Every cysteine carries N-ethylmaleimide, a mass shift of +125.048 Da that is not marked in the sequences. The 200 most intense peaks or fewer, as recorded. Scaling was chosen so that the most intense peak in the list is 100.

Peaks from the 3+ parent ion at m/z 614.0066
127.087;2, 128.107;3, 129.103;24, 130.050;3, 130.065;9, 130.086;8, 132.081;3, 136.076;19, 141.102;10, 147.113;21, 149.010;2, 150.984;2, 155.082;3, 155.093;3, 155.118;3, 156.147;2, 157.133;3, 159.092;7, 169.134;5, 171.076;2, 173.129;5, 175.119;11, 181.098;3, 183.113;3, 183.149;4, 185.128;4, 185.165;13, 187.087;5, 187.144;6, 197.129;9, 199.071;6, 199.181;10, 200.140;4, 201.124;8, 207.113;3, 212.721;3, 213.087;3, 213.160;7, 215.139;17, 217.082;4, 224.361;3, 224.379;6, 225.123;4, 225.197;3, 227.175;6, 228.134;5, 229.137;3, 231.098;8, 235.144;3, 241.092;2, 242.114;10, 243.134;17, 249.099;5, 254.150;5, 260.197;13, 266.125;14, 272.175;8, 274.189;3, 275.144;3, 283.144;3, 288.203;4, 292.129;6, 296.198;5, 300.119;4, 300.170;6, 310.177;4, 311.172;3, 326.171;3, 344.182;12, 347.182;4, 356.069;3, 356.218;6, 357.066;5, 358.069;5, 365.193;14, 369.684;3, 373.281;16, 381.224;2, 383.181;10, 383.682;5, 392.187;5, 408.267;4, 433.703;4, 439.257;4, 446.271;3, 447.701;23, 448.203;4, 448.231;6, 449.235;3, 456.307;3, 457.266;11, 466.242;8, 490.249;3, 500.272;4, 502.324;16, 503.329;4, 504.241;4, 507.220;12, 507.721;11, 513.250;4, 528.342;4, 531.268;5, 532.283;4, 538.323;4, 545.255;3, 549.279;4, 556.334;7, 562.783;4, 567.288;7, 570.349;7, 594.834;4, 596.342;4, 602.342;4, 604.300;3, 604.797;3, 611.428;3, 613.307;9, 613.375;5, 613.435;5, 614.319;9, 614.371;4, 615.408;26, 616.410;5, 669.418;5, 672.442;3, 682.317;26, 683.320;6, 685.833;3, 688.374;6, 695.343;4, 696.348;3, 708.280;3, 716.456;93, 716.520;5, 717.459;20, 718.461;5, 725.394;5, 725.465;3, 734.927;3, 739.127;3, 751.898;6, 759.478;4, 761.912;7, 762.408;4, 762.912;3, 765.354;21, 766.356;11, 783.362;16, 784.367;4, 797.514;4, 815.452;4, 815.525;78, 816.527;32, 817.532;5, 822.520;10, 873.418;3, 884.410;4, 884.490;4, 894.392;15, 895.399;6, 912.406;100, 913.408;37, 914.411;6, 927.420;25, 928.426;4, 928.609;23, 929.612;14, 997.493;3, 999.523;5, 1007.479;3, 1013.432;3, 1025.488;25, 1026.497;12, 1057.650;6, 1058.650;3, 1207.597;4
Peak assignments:
mz,ion
912.406,b8
716.456,y6
815.525,y7
913.408,b8 13C
816.527,y7 13C
682.317,b6
1025.488,b9
129.103,y1-H2O
928.609,y8
447.701,b8-H2O^2+
765.354,b7-H2O
147.113,y1
717.459,y6 13C
243.134,int EI
215.139,int TL
502.324,y4
373.281,y3
783.362,b7
894.392,b8-H2O
929.612,y8 13C
266.125,b2
365.193,b3
185.165,int IV-CO
260.197,y2
344.182,int TEI
1026.497,b9 13C
457.266,int TLEL
766.356,b7-H2O 13C
199.181,int LL-CO
383.181,b7-H2O^2+
197.129,int TL-H2O
466.242,b4
201.124,int VT
130.086,y1-NH3
231.098,int TE
213.160,int IV
567.288,b5
227.175,int LL
199.071,int TD-H2O
448.231,b4-H2O
914.411,b8 13C2
895.399,b8-H2O 13C
187.144,y3^2+
356.218,int LEL
683.320,b6 13C
1057.650,y9
817.532,y7 13C2
173.129,int VT-CO
249.099,b2-NH3
718.461,y6 13C2
383.682,b7-H2O^2+ 13C
392.187,b7^2+
228.134,int QV
784.367,b7 13C
504.241,b9-H2O^2+
225.123,int EI-H2O
408.267,y7^2+
1207.597,b11-H2O
562.783,b10^2+
549.279,b5-H2O
448.203,b8-H2O^2+ 13C
217.082,int TD
884.410,a8
503.329,y4 13C
513.250,b9^2+
200.140,int QV-CO
347.182,b3-H2O
797.514,y7-H2O
997.493,a9
604.300,b11-H2O^2+
1058.650,y9 13C
275.144,b5-H2O^2+
1007.479,b9-H2O
183.113,int VT-H2O
604.797,b11-H2O^2+ 13C
449.235,b4-H2O 13C
213.087,int TE-H2O
326.171,int TEI-H2O
Best match: HQVTTDTEIVTLELLK
Estimated confidence: 99%
Other candidates: none
Molecular formula: C81H138N20O28
Calculated monoisotopic mass: 1838.9989 Da
Precursor error: -0.5 ppm
Intensity explained: 67%
Taxon: Drosophila melanogaster
Measured neutral mass: 1838.998 Da

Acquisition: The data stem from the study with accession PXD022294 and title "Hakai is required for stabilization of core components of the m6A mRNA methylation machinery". organism=Drosophila melanogaster. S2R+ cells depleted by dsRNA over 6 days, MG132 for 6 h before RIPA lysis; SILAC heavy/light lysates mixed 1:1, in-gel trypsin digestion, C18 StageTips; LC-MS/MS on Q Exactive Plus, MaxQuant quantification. Sample conditions: strain: S2R+; material: cells; genotype: control knockdown (lacZ dsRNA). Digestion: trypsin. Mass spectrometer Q Exactive Plus, fragmentation HCD.